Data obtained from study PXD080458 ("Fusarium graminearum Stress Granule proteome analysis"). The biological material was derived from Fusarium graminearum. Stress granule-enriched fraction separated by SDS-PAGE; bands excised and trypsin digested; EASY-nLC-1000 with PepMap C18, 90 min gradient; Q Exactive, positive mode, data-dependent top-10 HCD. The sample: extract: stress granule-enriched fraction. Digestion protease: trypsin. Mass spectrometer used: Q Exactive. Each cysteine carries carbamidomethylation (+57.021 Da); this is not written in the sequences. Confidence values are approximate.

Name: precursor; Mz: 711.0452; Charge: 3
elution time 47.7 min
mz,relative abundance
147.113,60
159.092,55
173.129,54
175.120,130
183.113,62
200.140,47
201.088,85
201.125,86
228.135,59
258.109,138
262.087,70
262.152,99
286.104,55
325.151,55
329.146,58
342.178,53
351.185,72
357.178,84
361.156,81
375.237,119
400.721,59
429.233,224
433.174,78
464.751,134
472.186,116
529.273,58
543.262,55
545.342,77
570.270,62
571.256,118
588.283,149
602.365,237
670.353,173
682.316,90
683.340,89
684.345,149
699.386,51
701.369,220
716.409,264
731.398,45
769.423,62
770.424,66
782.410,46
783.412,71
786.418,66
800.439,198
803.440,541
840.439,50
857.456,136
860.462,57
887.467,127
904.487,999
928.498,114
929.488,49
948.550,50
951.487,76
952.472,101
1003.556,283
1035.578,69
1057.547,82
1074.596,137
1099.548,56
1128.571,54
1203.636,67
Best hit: QVNM(+15.99)VLVGAEAVTSNGGIISR 0.99
Mods: oxidation on M4; Molecular formula: C89H155N27O31S; Matched intensity: 75%; Bonds covered: 17 of 20; Neutral mass: 2130.114 Da; Residues whose order the peaks leave open: Q1-V2, M4-V5, G17-I18
Ions assigned: 904.49 -> y9, 803.44 -> y8, 1003.56 -> y10, 716.41 -> y7, 602.37 -> y6, 701.37 -> b6, 800.44 -> b7, 588.28 -> b5, 684.35 -> b6-NH3, 258.11 -> internal GAE, 1074.60 -> y11, 857.46 -> b8, 175.12 -> y1, 887.47 -> y9-NH3, 375.24 -> y3, 571.26 -> b5-NH3, 472.19 -> b4-NH3, 928.50 -> b9, 262.15 -> y2, 201.13 -> internal VT, 201.09 -> internal AE, 357.18 -> internal VGAE, 1057.55 -> b10, 361.16 -> internal VNM(+15.99), 545.34 -> y5, 783.41 -> b7-NH3, 262.09 -> internal NM(+15.99), 1203.64 -> y12, 786.42 -> y8-NH3, 183.11 -> internal VT-H2O, 570.27 -> b5-H2O, 228.14 -> b2, 329.15 -> internal GAEA, 325.15 -> b3-NH3, 1128.57 -> b11, 173.13 -> internal VT-CO, 342.18 -> b3, 699.39 -> y7-NH3, 840.44 -> b8-NH3, 200.14 -> a2
Probably co-isolated: VRADVEVTCFGYDGIDAIK, charge 3, m/z 710.02; its peaks: 147.11 -> y1, 670.35 -> b6, 731.40 -> y7, 769.42 -> b7, 951.49 -> y9